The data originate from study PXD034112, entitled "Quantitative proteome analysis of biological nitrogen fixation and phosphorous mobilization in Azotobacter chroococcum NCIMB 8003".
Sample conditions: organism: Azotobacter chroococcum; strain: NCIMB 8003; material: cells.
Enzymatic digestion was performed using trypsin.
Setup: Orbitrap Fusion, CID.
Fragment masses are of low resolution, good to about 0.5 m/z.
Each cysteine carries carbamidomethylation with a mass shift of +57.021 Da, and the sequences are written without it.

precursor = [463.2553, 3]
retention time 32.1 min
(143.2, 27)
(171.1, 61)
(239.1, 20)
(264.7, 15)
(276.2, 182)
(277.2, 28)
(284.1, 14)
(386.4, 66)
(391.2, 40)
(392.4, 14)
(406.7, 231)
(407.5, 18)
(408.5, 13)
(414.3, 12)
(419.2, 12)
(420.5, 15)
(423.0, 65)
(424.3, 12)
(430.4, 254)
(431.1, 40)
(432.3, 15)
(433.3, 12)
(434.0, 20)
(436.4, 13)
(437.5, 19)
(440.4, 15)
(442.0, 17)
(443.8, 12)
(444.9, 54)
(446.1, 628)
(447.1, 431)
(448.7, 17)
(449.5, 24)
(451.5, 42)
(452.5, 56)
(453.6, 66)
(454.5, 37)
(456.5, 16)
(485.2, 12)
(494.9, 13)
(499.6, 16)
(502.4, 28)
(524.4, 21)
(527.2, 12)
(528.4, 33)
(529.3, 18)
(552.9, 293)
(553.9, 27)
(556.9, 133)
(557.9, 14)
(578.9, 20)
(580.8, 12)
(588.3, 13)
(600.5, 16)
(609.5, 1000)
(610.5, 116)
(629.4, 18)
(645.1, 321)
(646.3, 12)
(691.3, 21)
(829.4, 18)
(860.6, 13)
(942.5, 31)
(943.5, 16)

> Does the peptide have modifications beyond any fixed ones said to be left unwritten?
No, none to report.

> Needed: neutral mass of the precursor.
1386.744 Da, i.e. (m/z − 1.00728) × 3.

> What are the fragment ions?
276.2 y2 | 391.2 y3 | 528.4 y4 | 691.3 y5 | 524.4 y8^2 | 552.9 y9^2 | 609.5 y10^2 | 406.7 y10^3 | 645.1 y11^2 | 430.4 y11^3 | 171.1 b2 | 556.9 b10^2 | 143.2 a2 | 392.4 y3 iso1

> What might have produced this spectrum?
#1 VALGDKLYHDTR	near certain

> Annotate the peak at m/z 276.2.
The ion at m/z 276.2 is y2, corresponding to the last 2 residues (TR), charge 1+.